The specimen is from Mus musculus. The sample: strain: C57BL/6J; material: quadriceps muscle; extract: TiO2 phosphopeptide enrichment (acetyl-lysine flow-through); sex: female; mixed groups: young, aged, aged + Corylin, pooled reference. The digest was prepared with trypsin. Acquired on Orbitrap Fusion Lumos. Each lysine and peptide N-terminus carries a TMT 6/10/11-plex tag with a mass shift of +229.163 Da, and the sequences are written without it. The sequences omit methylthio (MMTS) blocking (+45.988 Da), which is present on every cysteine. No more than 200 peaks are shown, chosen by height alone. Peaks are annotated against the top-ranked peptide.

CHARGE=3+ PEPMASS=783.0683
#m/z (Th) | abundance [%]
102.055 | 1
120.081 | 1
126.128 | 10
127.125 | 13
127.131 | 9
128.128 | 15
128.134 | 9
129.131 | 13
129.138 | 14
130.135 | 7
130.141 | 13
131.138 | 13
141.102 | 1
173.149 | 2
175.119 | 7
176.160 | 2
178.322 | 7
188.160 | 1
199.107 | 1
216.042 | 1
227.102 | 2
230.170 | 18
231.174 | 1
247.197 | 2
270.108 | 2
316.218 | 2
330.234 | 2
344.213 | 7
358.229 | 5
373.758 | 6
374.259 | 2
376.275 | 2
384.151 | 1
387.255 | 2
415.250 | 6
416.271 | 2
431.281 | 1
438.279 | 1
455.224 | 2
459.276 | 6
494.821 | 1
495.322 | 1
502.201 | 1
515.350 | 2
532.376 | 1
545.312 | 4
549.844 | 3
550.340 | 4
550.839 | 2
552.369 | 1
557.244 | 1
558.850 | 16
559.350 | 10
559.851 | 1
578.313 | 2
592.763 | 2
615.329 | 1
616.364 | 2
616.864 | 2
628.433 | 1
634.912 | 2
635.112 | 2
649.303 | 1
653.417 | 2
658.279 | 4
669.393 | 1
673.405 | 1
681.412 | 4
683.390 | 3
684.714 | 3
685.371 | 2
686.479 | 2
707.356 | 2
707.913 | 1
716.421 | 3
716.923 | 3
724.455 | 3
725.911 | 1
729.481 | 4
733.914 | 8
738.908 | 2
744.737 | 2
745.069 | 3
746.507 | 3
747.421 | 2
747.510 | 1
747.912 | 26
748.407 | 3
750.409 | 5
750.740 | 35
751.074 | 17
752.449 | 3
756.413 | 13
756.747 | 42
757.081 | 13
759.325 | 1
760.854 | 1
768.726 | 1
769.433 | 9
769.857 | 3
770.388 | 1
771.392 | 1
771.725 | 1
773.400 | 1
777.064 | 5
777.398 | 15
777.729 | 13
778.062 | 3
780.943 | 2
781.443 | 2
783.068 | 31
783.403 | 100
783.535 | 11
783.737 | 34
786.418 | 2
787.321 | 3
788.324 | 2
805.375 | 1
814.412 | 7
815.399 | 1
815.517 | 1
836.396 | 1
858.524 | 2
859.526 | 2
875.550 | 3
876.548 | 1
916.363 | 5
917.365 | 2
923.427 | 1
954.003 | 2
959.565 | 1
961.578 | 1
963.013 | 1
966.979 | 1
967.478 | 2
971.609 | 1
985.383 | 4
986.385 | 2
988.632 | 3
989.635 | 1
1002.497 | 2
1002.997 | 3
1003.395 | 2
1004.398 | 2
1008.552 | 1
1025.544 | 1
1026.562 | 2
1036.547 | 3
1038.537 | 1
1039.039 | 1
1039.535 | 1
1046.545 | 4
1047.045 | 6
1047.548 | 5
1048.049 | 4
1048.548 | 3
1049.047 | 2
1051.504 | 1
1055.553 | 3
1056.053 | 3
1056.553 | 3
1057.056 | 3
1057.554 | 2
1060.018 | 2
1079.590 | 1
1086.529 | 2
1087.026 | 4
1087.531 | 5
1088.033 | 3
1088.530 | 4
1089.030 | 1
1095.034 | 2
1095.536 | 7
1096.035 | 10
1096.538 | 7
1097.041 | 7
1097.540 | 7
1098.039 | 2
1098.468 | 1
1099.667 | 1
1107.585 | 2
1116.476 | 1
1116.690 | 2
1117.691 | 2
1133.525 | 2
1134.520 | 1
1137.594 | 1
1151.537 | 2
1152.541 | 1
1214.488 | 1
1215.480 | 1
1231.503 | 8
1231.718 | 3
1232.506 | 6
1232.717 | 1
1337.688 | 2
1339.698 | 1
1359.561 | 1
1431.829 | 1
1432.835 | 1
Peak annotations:
175.119 → y1+ +R
532.376 → y2+ +K
746.507 → y4+ +TL
373.758 → y4++
875.550 → y5+ +E
438.279 → y5++
988.632 → y6+ +L
494.821 → y6++
1116.690 → y7+ +Q
558.850 → y7++
1231.718 → y8+ +D
616.364 → y8++
1431.829 → y10+ +SL
716.421 → y10++
780.943 → y11++ +E
966.979 → y13++ +Y(+79.97)E
1002.497 → y14++ +A
344.213 → b1+ +N
415.250 → b2+ +A
658.279 → b3+ +Y(+79.97)
787.321 → b4+ +E
916.363 → b5+ +E
1003.395 → b6+ +S
1116.476 → b7+ +L
1231.503 → b8+ +D
1359.561 → b9+ +Q
515.350 → y2-NH3+
628.433 → y3-NH3+
729.481 → y4-NH3+
858.524 → y5-NH3+
971.609 → y6-NH3+
1099.667 → y7-NH3+
549.844 → y7-H2O++
550.340 → y7-NH3++
707.913 → y10-NH3++
985.383 → b6-H2O+
1098.468 → b7-H2O+
1214.488 → b8-NH3+
316.218 → a1+
387.255 → a2+
759.325 → a4+
750.409 → prec-H3PO4+++
777.064 → prec-H2O+++
777.398 → prec-NH3+++
783.068 → prec+++
102.055 → imm. E
216.042 → imm. Y(ph)
230.170 → whole tag
126.128 → reporter
127.125 → reporter
127.131 → reporter
128.128 → reporter
128.134 → reporter
129.131 → reporter
129.138 → reporter
130.135 → reporter
130.141 → reporter
131.138 → reporter
231.174 → whole tag isotope
374.259 → y4++ isotope
495.322 → y6++ isotope
550.839 → y7-NH3++ isotope
559.350 → y7++ isotope
559.851 → y7++ 2nd isotope
616.864 → y8++ isotope
716.923 → y10++ isotope
747.510 → y4+ isotope
777.729 → prec-NH3+++ isotope
778.062 → prec-NH3+++ 2nd isotope
781.443 → y11++ isotope
788.324 → b4+ isotope
859.526 → y5-NH3+ isotope
876.548 → y5+ isotope
917.365 → b5+ isotope
967.478 → y13++ isotope
986.385 → b6-H2O+ isotope
989.635 → y6+ isotope
1002.997 → y14++ isotope
1004.398 → b6+ isotope
1117.691 → y7+ isotope
1232.506 → b8+ isotope
1232.717 → y8+ isotope
1432.835 → y10+ isotope
Proposed sequence: NAY(+79.97)EESLDQLETLKR
Estimated confidence: secure
PTMs: phosphorylation on Y3
Chemical formula: C93[13C]8H166N23[15N]2O36P
Intensity explained: 41%
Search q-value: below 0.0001
Neutral mass: 2346.183 Da
Stretches of unproven order: T12-L13